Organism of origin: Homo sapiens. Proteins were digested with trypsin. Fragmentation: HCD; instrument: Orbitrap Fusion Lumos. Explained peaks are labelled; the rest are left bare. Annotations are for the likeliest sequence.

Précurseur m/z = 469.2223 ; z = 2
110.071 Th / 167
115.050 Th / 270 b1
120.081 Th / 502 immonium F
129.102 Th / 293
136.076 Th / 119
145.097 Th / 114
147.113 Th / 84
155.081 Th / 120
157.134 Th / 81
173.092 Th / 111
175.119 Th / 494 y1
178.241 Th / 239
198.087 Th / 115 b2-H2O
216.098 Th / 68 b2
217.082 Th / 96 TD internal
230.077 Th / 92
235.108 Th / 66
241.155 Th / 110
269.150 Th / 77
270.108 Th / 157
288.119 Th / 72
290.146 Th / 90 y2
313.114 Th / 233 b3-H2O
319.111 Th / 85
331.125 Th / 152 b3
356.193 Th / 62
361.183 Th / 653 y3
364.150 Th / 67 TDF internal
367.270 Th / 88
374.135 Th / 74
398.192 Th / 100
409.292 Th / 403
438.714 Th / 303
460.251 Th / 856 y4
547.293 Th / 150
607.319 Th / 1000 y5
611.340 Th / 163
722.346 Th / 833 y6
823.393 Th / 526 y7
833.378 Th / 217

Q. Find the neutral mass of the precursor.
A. 936.430 Da, i.e. (m/z − 1.00728) × 2.

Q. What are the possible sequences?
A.
#1 (+43.01)-ATDFVADR, probability 90%

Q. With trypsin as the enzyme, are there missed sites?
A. No missed sites.